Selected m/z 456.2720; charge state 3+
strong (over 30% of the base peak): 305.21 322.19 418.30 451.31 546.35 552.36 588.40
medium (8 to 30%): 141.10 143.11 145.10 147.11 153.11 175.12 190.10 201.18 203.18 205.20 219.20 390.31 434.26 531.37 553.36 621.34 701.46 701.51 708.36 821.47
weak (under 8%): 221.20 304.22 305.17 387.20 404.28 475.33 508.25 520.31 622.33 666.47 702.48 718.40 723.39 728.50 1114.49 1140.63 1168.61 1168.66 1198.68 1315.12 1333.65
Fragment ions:
mz,ion
175.12,y1
305.21,intact tag
322.19,y2
418.30,b1
508.25,y4
546.35,b2
708.36,y6
Candidates:
1. (itraq8)-LQLSLADFR [0.99]
Modifications: an iTRAQ 8-plex tag on the N-terminus | Molecular formula: C55[13C]7H103N16[15N]O17 | Bond coverage: 6 of 8 | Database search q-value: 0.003 | Protein match: Pescadillo homolog (PES1, O00541) | Location: 27-35 | Taxon: Homo sapiens | Precursor neutral mass: 1365.794 Da

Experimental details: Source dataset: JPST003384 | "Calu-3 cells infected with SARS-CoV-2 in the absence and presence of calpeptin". Source organism: Homo sapiens. Proteins were subjected to digestion with trypsin. Mass spectrometer: TripleTOF 5600.